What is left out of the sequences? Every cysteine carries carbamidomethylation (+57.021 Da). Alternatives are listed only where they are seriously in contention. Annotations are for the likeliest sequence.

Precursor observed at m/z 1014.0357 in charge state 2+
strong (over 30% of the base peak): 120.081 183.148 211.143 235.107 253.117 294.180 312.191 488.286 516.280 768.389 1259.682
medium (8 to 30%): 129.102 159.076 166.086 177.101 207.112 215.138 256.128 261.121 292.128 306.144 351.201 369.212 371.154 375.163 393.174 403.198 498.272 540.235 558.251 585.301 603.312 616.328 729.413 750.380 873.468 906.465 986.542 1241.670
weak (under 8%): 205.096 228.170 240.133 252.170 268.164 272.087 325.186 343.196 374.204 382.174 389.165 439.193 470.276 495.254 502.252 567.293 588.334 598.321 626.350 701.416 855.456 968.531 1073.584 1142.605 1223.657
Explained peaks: {"768.39": "y7", "120.08": "Imm-F", "253.12": "y2", "312.19": "internal-PLT", "235.11": "y2-H2O", "516.28": "internal-PLTGF", "211.14": "b2-NH3", "294.18": "internal-PLT-H2O", "1259.68": "b13", "369.21": "internal-PLTG", "166.09": "y1", "306.14": "internal-TGF", "1241.67": "b13-H2O", "393.17": "internal-TGFS", "750.38": "y7-H2O", "603.31": "internal-PLTGFS", "729.41": "b7", "558.25": "y5", "292.13": "internal-GFS", "616.33": "b6", "986.54": "b10", "873.47": "b9", "177.10": "internal-GF-CO", "159.08": "internal-TG", "215.14": "internal-LT", "325.19": "b3-H2O", "855.46": "b9-H2O", "968.53": "b10-H2O", "439.19": "y4-H2O", "701.42": "a7", "598.32": "b6-H2O", "588.33": "a6", "205.10": "internal-GF", "382.17": "y3-H2O", "343.20": "b3", "1142.61": "b12-H2O", "1073.58": "b11", "389.17": "internal-VDSS", "228.17": "b2"}
Proposed peptide: KVDSSVLGSLSSVPLTGFSF (prob. 0.99)
Modifications: none; Formula: C92H147N21O30; Monoisotopic mass: 2026.0623 Da; Bond coverage: 11 of 19; Protein: Nuclear pore complex protein Nup50 (NUP50, Q9UKX7); Protein's organism: Homo sapiens; Order taken from the database: K1-V2, S4-V6, G8-S9, S12-V13, P14-L15, T16-F18

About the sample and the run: The sample was prepared from Homo sapiens. Fragment ions were generated by HCD.